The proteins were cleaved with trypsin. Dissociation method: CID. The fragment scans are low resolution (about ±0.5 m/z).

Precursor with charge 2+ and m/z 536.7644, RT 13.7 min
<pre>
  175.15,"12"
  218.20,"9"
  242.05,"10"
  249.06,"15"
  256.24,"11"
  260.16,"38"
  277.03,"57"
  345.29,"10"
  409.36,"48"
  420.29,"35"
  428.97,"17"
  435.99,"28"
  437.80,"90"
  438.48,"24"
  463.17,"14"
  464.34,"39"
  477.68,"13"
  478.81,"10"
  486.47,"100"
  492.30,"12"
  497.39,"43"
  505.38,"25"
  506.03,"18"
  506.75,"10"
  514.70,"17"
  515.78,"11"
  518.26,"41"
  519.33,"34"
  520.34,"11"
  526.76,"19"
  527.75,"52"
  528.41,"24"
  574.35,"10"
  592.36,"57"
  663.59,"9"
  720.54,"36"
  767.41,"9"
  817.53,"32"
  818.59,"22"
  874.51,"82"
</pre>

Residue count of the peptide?
Number of residues: 11.

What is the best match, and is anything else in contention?
TPGPGAQSAMR
Estimated confidence: 99%
Could also be: nothing close

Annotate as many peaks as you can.
y(10)^2 486.47
y(9)^2 437.80
y(9) 874.51
y(5) 592.36
p-H2O^2 527.75
y(8)^2 409.36
y(4) 464.34
y(7) 720.54
y(8) 817.53
y(8) 13C 818.59
y(9)-H2O^2 428.97
y(1) 175.15
b(3) 256.24
y(5)-H2O 574.35
b(9) 767.41

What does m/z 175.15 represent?
The peak at m/z 175.15 is y(1): the last residue (R), charge 1+.

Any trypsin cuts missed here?
Zero.

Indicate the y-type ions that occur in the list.
y1, y4, y5, y7, y8, y9 and y10.